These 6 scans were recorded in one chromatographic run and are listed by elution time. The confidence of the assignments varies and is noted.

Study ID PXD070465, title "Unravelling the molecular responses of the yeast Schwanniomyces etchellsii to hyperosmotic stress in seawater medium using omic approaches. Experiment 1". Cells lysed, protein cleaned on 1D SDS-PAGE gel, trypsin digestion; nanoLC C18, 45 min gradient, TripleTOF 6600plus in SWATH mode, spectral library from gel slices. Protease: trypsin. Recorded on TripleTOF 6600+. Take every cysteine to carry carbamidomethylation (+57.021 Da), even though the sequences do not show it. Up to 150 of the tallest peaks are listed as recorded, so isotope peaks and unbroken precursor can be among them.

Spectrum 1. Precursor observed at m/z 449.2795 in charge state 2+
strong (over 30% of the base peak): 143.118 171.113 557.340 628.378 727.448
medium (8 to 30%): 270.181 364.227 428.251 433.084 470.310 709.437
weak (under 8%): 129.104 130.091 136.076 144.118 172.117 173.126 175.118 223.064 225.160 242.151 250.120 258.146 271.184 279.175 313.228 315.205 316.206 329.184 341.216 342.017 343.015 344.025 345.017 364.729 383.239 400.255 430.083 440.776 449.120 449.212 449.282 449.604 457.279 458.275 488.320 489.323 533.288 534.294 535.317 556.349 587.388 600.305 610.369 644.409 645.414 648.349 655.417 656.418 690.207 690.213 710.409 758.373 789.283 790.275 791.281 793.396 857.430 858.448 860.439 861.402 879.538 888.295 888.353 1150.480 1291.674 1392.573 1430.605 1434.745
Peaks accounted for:
y1 +R	175.118
y4 +PVV	470.310
y5 +S	557.340
y5²⁺	279.175
y6 +A	628.378
y7 +V	727.448
y7²⁺	364.227
b2 +GI	171.113
b3 +V	270.181
b4 +A	341.216
b5 +S	428.251
y6-H2O	610.369
y7-H2O	709.437
a2	143.118
a5	400.255
prec²⁺	449.282
internal-VAS	258.146
b2 isotope	172.117
b3 isotope	271.184
y7²⁺ isotope	364.729
Likeliest peptide: GIVASPVVR 99%
Theoretical neutral mass: 896.5444 Da; Bond coverage: 5 of 8; Observed mass: 896.544 Da; Residues the ladder does not order: G1-I2, P6-V8

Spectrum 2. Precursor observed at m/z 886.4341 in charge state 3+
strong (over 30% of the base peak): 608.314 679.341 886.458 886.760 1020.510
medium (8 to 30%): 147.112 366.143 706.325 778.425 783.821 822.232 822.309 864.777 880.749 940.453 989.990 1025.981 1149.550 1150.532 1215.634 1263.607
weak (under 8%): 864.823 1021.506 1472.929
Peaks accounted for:
y1 +K	147.112
y5	608.314
y6 +A	679.341
y9 +NQV	1020.510
y10 +E	1149.550
y22²⁺	1263.607
b3 +MYA	366.143
b16²⁺	940.453
b17²⁺ +V	989.990
prec-NH3³⁺	880.749
y9 isotope	1021.506
Likeliest peptide: MYAVEKEDKTAELENQVAPSYNK 90%
Theoretical neutral mass: 2656.2690 Da; Bond coverage: 8 of 22; Observed mass: 2656.280 Da; Residues the ladder does not order: Y2-A3, V4-L13, N15-Q16, P19-N22

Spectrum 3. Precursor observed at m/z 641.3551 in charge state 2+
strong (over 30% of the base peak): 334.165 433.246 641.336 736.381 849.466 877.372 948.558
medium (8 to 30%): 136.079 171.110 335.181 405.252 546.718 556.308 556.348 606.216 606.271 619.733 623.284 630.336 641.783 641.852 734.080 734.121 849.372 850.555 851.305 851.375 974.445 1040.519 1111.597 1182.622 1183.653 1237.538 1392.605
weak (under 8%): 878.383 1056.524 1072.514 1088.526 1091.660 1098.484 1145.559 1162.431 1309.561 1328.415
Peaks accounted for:
y7	736.381
y8 +I	849.466
y10 +YV	1111.597
y10²⁺	556.308
y11 +A	1182.622
b2 +VA	171.110
b4 +YV	433.246
y6-NH3	606.271
a4	405.252
Likeliest peptide: VAYVIINSSSTK 90%
Theoretical neutral mass: 1280.6976 Da; Bond coverage: 4 of 11; Observed mass: 1280.696 Da; Residues the ladder does not order: Y3-V4, I6-K12

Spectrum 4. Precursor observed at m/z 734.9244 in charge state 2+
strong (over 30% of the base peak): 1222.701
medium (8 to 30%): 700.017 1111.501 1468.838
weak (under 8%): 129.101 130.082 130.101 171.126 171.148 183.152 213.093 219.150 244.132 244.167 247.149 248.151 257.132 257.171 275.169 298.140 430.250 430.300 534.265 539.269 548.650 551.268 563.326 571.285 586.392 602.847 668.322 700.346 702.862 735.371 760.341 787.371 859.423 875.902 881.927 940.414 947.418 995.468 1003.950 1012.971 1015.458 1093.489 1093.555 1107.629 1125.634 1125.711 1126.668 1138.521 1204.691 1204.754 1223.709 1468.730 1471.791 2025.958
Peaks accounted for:
y5	586.392
y10	1125.634
y10²⁺	563.326
y11 +P	1222.701
b2 +FV	247.149
y1-H2O	129.101
y10-H2O	1107.629
y11-H2O	1204.691
y11-H2O²⁺	602.847
a2	219.150
prec	1468.838
b2 isotope	248.151
y11 isotope	1223.709
Likeliest peptide: FVPPDEVVKPLTK 90%
Theoretical neutral mass: 1467.8337 Da; Bond coverage: 3 of 12; Observed mass: 1467.834 Da; Residues the ladder does not order: F1-V2, P4-V8, K9-K13

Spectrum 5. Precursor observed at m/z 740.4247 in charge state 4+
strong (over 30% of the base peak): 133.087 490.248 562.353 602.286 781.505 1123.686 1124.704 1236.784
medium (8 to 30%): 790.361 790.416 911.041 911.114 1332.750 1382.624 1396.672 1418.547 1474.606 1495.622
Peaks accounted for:
y10	1123.686
y10²⁺	562.353
y11 +L	1236.784
y14²⁺ +VLL	781.505
b6	602.286
Likeliest peptide: LSNEGTPVAGNVSNGVLLLPSIALKPNRK 60%
Observed mass: 2957.670 Da

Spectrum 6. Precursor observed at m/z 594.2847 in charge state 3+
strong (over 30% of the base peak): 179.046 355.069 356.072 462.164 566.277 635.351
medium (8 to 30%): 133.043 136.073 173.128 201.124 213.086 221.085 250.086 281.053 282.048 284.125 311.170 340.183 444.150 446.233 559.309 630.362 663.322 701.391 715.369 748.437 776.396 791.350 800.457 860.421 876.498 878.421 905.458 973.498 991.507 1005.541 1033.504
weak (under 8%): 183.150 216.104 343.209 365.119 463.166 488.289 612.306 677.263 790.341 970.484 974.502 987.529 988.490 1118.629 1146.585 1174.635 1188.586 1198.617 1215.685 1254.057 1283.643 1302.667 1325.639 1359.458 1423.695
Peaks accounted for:
y1 +C	179.046
y2 +A	250.086
y3 +D	365.119
y4 +P	462.164
y6 +SQ	677.263
y7 +L	790.341
b2 +TV	201.124
b7	715.369
b8 +Y	878.421
b9 +I	991.507
y4-H2O	444.150
b8-H2O	860.421
b9-H2O	973.498
b12-NH3	1302.667
a2	173.128
internal-PDA	284.125
immonium C(cam)	133.043
immonium Y	136.073
y4 isotope	463.166
b9-H2O isotope	974.502
Likeliest peptide: TVGQTIDYILSQPDAC 99%
Theoretical neutral mass: 1779.8349 Da; Bond coverage: 9 of 15; Observed mass: 1779.832 Da; Residues the ladder does not order: T1-V2, G3-D7, S11-Q12